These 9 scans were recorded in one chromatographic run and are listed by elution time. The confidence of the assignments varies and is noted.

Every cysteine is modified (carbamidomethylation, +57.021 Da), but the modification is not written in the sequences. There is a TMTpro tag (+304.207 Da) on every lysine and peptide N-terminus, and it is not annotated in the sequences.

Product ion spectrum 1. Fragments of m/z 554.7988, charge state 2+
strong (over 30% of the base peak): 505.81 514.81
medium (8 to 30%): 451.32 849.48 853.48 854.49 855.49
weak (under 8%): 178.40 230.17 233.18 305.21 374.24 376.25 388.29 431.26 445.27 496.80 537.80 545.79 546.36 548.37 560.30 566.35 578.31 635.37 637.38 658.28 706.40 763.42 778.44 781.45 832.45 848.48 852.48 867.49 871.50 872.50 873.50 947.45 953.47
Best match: not identified
Precursor neutral mass: 1107.583 Da

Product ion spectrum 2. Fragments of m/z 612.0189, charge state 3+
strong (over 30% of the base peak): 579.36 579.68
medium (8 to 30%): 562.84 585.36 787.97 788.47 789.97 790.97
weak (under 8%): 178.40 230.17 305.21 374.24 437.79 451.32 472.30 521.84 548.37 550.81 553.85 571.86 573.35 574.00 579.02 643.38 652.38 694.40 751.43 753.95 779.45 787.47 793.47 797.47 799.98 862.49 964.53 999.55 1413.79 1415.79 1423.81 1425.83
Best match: KHS[Phospho]VNEK
How sure: 95%
Modifications: phosphorylation on S3; Molecular formula: C59[13C]21H136N15[15N]6O24P; Monoisotopic mass: 1833.0331 Da; Precursor neutral mass: 1833.035 Da
Peaks accounted for: 305.21: whole tag, 437.79: b2²⁺, 451.32: y1, 472.30: b3-H3PO4²⁺, 521.84: b4-H3PO4²⁺, 579.36: precursor-H3PO4³⁺, 643.38: b6-H3PO4²⁺, 694.40: y3, 793.47: y4, 862.49: y5-H3PO4, 999.55: y6-H3PO4

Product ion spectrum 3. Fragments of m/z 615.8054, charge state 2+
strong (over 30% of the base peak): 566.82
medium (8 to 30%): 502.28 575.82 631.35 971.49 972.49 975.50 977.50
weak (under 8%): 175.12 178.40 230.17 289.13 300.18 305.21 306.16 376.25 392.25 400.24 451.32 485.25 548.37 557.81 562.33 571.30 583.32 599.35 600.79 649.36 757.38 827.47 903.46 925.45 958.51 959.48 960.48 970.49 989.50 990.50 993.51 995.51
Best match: unassigned
Precursor neutral mass: 1229.596 Da

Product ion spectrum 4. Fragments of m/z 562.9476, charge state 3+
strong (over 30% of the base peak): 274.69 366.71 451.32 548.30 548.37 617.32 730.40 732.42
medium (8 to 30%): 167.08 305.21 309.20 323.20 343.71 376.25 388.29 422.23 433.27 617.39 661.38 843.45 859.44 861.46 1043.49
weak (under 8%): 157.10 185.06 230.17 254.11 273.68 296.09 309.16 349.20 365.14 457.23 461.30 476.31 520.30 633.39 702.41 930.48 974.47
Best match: unassigned
Precursor neutral mass: 1685.821 Da

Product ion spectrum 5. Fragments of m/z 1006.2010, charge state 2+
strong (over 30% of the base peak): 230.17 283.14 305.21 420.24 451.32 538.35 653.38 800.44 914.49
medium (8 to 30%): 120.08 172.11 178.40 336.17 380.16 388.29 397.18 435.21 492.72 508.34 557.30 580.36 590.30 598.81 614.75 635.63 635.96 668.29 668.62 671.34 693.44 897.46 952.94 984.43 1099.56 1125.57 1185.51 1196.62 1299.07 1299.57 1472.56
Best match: no peptide assigned
Precursor neutral mass: 2010.387 Da

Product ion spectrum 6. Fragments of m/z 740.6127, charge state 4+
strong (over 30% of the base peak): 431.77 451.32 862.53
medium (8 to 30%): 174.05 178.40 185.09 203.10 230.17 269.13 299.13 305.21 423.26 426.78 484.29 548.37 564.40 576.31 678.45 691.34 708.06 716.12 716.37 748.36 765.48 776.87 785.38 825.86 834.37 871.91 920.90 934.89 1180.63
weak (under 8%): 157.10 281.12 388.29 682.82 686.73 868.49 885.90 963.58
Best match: no reliable match
Precursor neutral mass: 2958.422 Da

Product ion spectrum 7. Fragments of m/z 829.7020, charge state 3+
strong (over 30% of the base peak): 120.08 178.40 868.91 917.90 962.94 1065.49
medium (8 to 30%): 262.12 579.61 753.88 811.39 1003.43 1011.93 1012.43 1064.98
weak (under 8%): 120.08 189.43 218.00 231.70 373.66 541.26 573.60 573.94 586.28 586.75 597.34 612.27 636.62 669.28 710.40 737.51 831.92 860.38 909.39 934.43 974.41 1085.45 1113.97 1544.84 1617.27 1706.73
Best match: unidentified
Precursor neutral mass: 2486.084 Da

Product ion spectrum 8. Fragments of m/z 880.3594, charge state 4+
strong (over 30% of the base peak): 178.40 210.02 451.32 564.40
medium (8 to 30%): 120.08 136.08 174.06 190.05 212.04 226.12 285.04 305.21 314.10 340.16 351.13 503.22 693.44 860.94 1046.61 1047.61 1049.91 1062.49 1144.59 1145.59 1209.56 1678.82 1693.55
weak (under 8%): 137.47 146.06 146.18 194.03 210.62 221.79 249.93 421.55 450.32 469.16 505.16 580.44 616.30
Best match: no peptide assigned
Precursor neutral mass: 3517.408 Da

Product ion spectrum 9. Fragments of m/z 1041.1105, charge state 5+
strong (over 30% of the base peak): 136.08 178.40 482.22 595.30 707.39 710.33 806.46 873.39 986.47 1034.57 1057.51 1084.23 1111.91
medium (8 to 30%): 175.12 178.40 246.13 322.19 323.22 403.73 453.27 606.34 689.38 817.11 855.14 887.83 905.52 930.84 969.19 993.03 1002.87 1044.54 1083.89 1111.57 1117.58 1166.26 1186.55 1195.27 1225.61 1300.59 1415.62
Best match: unassigned
Precursor neutral mass: 5200.516 Da

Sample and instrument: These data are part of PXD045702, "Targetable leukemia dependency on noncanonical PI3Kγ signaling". The sample was taken from Homo sapiens. The study examines the dependency of acute leukemia cells on noncanonical PI3Kγ signaling, including PAK1 as a substrate, and the effects of the PI3Kγ inhibitor eganelisib. These runs are two injections of one TMTpro-18plex multiplexed phosphopeptide-enriched sample, so the conditions are mixed within each run. Sample details: extract: phosphopeptide enrichment (Fe-NTA). Peptides were generated by digestion with trypsin. Tandem mass spectra were obtained on Orbitrap Fusion Lumos by means of HCD fragmentation.